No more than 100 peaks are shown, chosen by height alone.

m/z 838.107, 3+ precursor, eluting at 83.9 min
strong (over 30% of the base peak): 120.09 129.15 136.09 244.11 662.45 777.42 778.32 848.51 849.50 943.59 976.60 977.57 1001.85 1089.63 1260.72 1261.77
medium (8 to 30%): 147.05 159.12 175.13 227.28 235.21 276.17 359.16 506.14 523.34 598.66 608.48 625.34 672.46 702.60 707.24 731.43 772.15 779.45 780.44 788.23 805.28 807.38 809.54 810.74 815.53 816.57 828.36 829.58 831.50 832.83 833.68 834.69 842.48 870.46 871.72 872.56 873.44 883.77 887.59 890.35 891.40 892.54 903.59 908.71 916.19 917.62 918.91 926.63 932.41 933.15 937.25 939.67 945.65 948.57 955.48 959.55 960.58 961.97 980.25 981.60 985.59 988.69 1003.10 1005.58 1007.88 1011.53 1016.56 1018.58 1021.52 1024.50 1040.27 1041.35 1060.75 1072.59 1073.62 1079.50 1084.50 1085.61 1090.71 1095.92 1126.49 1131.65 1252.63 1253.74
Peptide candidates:
1) KQTFLGLDDLEYLQADFNLLR 99%
Modifications: none; Explained intensity: 34%; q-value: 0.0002; Source protein: SLIT and NTRK-like protein 1 (SLITRK1, Q96PX8); Location: 123-143; Observed mass: 2511.299 Da; Residues the ladder does not order: K1-Q2, T3-D8, F17-L20
Labelled peaks:
- y1, 175.13
- y5, 662.45
- y6, 777.42
- y7, 848.51
- y8, 976.60
- y9, 1089.63
- y10, 1252.63
- b2++, 129.15
- b8, 903.59
- b9, 1018.58
- b10, 1131.65
- b11, 1260.72
- y7-NH3, 831.50
- y8-NH3, 959.55
- y9-NH3, 1072.59
- F immonium, 120.09
- Y immonium, 136.09
- y7 isotope, 849.50
- y8 isotope, 977.57
- y9-NH3 isotope, 1073.62
- y9 isotope, 1090.71
- b11 isotope, 1261.77

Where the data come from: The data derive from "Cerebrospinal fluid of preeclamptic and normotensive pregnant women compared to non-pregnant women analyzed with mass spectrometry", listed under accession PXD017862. The sample analysed here came from Homo sapiens. CSF (1 mL) taken before anesthetic administration, centrifuged within one hour, stored at -80 °C; label-free LC-MS/MS on an Orbitrap Fusion Lumos. Experimental condition: material: cerebrospinal fluid; clinical group: preeclampsia. The digestion used trypsin. Run on Orbitrap Fusion Lumos. Expect fragment mass errors of up to 0.5 m/z.